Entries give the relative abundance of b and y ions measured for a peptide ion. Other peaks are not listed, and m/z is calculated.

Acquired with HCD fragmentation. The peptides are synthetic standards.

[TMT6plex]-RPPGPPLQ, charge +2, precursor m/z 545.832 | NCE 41
147.076	160	y1
319.203	290	b4^2
357.213	100	y3
367.729	859	b5^2
386.271	260	b1
416.256	999	b6^2
454.266	400	y4
472.798	160	b7^2
608.340	100	y6
637.398	230	b4
705.393	689	y7

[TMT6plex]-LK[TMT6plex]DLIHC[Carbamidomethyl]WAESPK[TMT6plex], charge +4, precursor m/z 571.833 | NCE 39
237.168	250	y2^2
280.684	40	y3^2
343.254	80	b1
345.205	10	y4^2
350.760	10	b2^2
376.276	410	y1
393.594	210	b6^3
408.273	390	b3^2
446.937	370	b7^3
464.815	450	b4^2
473.328	899	y2
508.964	120	b8^3
521.357	999	b5^2
532.643	90	b9^3
560.361	400	y3
575.657	60	b10^3
589.887	709	b6^2
604.667	20	b11^3
669.902	210	b7^2
689.403	290	y4
760.440	270	y5
762.942	20	b8^2
798.460	20	b9^2
815.539	40	b3
862.982	10	b10^2
928.623	40	b4
946.520	50	y6
1041.707	80	b5

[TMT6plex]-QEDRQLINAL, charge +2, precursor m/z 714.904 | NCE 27
203.139	90	y2
317.182	160	y3
358.229	140	b1
430.266	40	y4
443.733	80	b5^2
487.271	280	b2
500.275	200	b6^2
556.817	250	b7^2
602.298	639	b3
613.838	809	b8^2
649.357	999	b9^2
758.399	70	b4
827.510	470	y7
942.537	180	y8
1071.579	80	y9
1112.626	110	b7

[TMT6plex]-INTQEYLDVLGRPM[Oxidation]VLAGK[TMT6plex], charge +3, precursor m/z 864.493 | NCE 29
343.254	644	b1
376.276	400	y1
433.297	222	y2
457.297	200	b2
480.791	155	y7^2
504.334	200	y3
558.345	289	b3
617.418	178	y4
686.403	200	b4
693.429	999	y11^2
716.487	89	y5
750.942	89	y12^2
807.484	67	y13^2
815.446	377	b5
816.451	533	b12^2
889.016	244	y14^2
953.537	111	y15^2
960.575	266	y7
978.509	178	b6
1017.566	111	y16^2
1068.090	133	y17^2
1080.090	155	b17^2
1091.593	111	b7
1108.601	89	b18^2
1125.112	355	y18^2
1206.620	977	b8
1305.689	178	b9
1418.773	155	b10
1475.794	89	b11